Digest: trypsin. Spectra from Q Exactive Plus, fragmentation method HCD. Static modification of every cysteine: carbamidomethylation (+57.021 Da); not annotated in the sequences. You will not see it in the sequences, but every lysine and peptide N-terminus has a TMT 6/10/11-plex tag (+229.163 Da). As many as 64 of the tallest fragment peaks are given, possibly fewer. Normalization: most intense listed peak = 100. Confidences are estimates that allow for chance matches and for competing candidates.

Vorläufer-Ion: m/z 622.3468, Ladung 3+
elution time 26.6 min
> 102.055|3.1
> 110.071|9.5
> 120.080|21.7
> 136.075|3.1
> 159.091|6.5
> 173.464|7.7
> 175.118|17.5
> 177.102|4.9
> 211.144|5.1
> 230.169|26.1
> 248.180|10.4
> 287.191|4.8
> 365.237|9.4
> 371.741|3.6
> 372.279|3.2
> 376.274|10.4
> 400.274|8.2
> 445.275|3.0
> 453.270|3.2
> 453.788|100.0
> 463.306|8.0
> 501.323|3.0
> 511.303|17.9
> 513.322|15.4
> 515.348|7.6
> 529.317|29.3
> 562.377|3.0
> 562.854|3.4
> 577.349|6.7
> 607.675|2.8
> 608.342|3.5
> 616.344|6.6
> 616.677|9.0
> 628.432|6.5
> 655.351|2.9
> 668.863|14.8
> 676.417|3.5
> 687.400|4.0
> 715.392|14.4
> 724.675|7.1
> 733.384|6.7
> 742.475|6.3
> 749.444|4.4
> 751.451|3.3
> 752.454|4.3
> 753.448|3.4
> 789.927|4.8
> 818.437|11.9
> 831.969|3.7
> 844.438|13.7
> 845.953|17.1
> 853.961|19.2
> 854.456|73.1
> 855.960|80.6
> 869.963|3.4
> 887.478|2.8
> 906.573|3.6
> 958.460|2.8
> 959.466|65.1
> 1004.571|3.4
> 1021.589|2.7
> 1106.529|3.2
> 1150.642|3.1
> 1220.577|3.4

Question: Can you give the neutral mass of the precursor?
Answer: M = (m/z − 1.00728) × 3 = 1864.019 Da.

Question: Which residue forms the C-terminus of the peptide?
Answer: Arginine (R)

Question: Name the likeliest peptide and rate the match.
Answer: {"GLEWEDFNLKR": "99%"}

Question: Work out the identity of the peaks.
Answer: 175.118 [y1], 906.573 [y5], 453.788 [y5++], 1021.589 [y6], 511.303 [y6++], 1150.642 [y7], 668.863 [y8++], 733.384 [y9++], 789.927 [y10++], 287.191 [b1], 400.274 [b2], 529.317 [b3], 715.392 [b4], 844.438 [b5], 959.466 [b6], 1106.529 [b7], 1220.577 [b8], 515.348 [y2-NH3], 628.432 [y3-NH3], 742.475 [y4-NH3], 371.741 [y4-NH3++], 445.275 [y5-NH3++], 1004.571 [y6-NH3], 372.279 [a2], 501.323 [a3], 687.400 [a4], 616.344 [precursor-H2O+++], 616.677 [precursor-NH3+++], 102.055 [E immonium], 120.080 [F immonium], 159.091 [W immonium], 230.169 [tag ion]

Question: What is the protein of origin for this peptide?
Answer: ATP-dependent RNA helicase DHH1 (CTHT_0018310, G0S2S5, Chaetomium thermophilum), residues 41 to 51.

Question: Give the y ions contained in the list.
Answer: y1, y5, y6, y7, y8, y9 and y10.

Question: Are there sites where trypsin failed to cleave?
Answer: No cut occurred after K10, so the count is 1.